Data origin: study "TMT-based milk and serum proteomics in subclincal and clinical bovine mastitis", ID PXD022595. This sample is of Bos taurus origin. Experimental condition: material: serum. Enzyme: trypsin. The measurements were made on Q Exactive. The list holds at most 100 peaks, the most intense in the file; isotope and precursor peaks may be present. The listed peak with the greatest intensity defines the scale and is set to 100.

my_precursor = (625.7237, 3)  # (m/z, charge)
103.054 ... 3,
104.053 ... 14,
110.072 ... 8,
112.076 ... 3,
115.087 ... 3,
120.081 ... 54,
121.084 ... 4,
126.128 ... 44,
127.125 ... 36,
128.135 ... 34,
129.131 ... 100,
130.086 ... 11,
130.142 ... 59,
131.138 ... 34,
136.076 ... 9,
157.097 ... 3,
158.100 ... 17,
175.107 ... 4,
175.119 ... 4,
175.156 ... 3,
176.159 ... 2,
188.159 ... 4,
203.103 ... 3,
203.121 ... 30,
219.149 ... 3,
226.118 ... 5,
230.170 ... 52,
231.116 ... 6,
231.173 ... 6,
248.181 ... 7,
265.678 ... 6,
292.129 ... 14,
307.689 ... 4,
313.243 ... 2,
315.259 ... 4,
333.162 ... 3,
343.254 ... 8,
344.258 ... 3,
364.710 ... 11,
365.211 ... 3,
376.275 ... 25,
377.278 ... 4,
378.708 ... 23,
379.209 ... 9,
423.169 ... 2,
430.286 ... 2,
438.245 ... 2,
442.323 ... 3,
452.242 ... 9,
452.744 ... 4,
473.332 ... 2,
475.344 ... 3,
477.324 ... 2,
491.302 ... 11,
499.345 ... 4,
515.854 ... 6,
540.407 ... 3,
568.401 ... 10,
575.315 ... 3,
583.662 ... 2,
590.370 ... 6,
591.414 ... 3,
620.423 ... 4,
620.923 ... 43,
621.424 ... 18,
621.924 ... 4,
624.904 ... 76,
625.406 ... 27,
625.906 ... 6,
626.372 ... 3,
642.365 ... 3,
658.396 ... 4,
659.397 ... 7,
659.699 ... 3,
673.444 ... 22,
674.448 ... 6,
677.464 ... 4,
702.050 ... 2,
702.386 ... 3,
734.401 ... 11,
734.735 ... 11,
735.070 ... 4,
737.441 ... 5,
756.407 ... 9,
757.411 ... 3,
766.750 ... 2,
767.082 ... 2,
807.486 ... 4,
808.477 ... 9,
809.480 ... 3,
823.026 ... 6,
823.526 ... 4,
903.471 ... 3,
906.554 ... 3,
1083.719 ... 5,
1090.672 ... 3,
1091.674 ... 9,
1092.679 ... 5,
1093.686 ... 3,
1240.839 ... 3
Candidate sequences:
1. MVSGFIPLK[TMT6plex]PTVK[TMT6plex]	0.99
Modified residues: a TMT 6/10/11-plex tag on K9 and a TMT 6/10/11-plex tag on K13
Elemental formula: C83[13C]8H153N17[15N]2O20S
Calculated monoisotopic mass: 1874.1469 Da
Share of listed intensity explained: 58%
From protein: Alpha-2-macroglobulin (A2M, Q7SIH1)
Protein positions: 1422-1434
Order taken from the database: M1-V2, S3-F5, P7-L8, P10-T11
Assignments: 376.275 y1 | 475.344 y2 | 673.444 y4 | 515.854 y5++ | 1240.839 y7 | 620.923 y7++ | 677.464 y8++ | 823.026 y11++ | 231.116 b2 | 203.121 a2 | 292.129 internal SGF | 568.401 internal PLK[TMT6plex] | 104.053 imm M | 120.081 imm F | 230.170 cleaved tag | 126.128 tag reporter | 127.125 tag reporter | 128.135 tag reporter | 129.131 tag reporter | 130.142 tag reporter | 131.138 tag reporter | 121.084 imm F isotope | 231.173 cleaved tag isotope | 377.278 y1 isotope | 621.424 y7++ isotope | 621.924 y7++ 2nd isotope | 674.448 y4 isotope | 823.526 y11++ isotope